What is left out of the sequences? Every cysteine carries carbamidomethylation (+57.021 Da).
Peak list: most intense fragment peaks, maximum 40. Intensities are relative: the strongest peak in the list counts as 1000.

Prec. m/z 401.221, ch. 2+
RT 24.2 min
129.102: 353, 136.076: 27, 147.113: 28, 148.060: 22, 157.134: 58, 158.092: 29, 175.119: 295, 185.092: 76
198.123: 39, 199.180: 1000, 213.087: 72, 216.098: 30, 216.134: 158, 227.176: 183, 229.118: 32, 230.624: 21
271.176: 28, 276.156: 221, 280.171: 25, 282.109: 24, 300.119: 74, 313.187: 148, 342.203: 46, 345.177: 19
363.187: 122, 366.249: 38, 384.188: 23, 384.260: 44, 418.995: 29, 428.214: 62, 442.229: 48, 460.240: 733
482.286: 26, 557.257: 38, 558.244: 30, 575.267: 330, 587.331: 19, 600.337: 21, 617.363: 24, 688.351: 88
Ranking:
#1 LIDPSKE (firm)
Formula: C35H60N8O13
Calculated monoisotopic mass: 800.4280 Da
Explained intensity: 77%
Cleavages seen: 6 of 6
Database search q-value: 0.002
From protein: Serpin peptidase inhibitor, clade A (alpha-1 antiproteinase, antitrypsin), member 10b (serpina10b, A0A8C4EM21)
Interpreted peaks: y1 +E 148.060; y2 +K 276.156; y3 +S 363.187; y4 +P 460.240; y4(2+) 230.624; y5 +D 575.267; y6 +I 688.351; b2 +LI 227.176; b3 +D 342.203; y3-H2O 345.177; y4-H2O 442.229; y5-H2O 557.257; y5-NH3 558.244; a2 199.180; internal-PS 185.092; internal-SK-H2O 198.123; internal-DP 213.087; internal-SK 216.134; internal-ID 229.118; internal-DPS-H2O 282.109; internal-DPS 300.119; internal-PSK 313.187; internal-DPSK 428.214

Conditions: The analysed material came from Dicentrarchus labrax. Sample details: material: blood serum. The digestion used trypsin. The peptides were measured on Orbitrap Exploris 480.